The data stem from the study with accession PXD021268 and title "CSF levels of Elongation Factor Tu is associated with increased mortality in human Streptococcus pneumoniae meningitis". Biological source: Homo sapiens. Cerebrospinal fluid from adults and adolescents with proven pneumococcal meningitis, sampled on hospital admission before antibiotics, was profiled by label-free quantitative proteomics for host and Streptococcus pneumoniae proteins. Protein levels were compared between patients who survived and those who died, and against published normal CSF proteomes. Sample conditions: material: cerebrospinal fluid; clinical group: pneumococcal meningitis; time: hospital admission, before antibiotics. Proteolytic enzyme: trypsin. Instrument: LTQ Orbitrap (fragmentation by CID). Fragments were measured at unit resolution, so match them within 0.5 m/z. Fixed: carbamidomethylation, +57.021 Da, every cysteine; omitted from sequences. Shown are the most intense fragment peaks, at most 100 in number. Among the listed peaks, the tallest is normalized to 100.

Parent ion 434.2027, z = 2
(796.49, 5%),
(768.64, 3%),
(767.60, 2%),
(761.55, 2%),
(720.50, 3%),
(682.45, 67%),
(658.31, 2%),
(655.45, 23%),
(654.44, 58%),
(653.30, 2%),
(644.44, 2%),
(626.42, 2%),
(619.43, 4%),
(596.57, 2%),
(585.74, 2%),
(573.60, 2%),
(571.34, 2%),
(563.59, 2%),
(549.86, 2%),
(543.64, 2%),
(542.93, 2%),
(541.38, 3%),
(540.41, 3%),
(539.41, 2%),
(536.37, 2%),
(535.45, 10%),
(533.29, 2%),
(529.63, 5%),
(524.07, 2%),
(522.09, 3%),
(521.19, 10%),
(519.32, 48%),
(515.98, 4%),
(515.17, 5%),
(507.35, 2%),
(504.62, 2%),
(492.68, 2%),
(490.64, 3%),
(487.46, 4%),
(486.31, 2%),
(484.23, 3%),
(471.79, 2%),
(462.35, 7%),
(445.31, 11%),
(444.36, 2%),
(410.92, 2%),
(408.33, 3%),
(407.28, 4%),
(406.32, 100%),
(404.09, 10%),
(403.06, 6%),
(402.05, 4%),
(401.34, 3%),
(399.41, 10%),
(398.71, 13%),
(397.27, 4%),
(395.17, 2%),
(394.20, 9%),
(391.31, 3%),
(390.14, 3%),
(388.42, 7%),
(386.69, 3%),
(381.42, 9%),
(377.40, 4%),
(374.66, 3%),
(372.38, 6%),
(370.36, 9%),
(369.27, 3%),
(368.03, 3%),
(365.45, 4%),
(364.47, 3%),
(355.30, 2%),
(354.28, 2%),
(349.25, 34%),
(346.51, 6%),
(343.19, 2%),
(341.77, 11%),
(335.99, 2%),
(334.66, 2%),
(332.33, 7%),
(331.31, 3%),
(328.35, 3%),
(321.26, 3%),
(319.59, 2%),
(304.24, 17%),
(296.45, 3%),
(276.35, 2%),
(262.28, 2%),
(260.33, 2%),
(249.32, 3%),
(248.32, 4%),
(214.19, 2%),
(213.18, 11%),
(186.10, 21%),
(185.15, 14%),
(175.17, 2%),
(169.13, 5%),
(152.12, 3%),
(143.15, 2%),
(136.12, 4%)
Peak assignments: 262.28 -> y_2 +DK | 406.32 -> y_4 +GS | 519.32 -> y_5 +I | 682.45 -> y_6 +Y | 341.77 -> y_6^2 | 796.49 -> y_7 +N | 398.71 -> y_7^2 | 186.10 -> b_2 +AN | 462.35 -> b_4 +YI | 169.13 -> b_2-NH3 | 444.36 -> b_4-H2O | 445.31 -> b_4-NH3 | 321.26 -> a_3 | 349.25 -> y_3 or b_3 | 136.12 -> immonium Y | 407.28 -> y_4+i
Match: ANYIGSDK
Posterior probability: 99%
Molecular formula: C37H58N10O14 | Error: -26.0 ppm | Intensity explained: 46% | Bonds covered: 5 of 7 | Neutral mass: 866.391 Da